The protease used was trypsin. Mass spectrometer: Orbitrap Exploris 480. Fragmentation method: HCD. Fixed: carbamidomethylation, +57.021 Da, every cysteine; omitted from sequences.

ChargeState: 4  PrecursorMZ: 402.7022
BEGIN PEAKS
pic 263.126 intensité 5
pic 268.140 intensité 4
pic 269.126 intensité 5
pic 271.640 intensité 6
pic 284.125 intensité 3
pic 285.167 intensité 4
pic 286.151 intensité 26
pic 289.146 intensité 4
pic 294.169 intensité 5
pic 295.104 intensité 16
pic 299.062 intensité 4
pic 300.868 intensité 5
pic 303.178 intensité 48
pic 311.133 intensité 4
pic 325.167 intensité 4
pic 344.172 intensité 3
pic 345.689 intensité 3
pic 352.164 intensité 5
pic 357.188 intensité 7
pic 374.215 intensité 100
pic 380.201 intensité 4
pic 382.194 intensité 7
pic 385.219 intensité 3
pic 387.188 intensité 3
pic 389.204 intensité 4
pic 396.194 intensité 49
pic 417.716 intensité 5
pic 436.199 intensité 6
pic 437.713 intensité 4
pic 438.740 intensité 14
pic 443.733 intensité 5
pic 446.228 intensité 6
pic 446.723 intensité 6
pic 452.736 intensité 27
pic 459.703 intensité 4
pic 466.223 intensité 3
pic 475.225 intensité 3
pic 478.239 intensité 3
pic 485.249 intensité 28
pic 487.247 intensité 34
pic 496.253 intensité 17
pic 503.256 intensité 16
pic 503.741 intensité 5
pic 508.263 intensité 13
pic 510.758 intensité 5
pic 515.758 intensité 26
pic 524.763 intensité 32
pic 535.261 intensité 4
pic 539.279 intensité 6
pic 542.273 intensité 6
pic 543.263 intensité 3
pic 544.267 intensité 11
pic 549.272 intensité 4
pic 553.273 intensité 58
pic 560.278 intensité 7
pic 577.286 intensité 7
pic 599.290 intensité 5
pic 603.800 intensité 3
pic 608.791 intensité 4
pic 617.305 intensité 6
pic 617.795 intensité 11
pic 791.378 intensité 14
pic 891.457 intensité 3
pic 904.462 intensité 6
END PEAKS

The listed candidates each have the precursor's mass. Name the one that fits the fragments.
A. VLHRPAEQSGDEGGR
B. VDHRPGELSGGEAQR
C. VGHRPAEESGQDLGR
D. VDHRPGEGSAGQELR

Option: B; peptide: VDHRPGELSGGEAQR.

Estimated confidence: 0.99
Ion assignments: y2 (303.178) | y3 (374.215) | y4 (503.256) | y5 (560.278) | y6 (617.305) | b3 (352.164) | b4 (508.263) | b7 (791.378) | b7++ (396.194) | b8 (904.462) | b8++ (452.736) | b9++ (496.253) | b10++ (524.763) | b11++ (553.273) | b12++ (617.795) | y2-H2O (285.167) | y2-NH3 (286.151) | y3-NH3 (357.188) | y4-H2O (485.249) | y5-H2O (542.273) | y5-H2O++ (271.640) | y6-H2O (599.290) | b7-H2O++ (387.188) | b8-H2O++ (443.733) | b9-H2O++ (487.247) | b10-H2O++ (515.758) | b11-H2O++ (544.267) | b12-H2O++ (608.791) | internal PGE (284.125) | internal HR (294.169)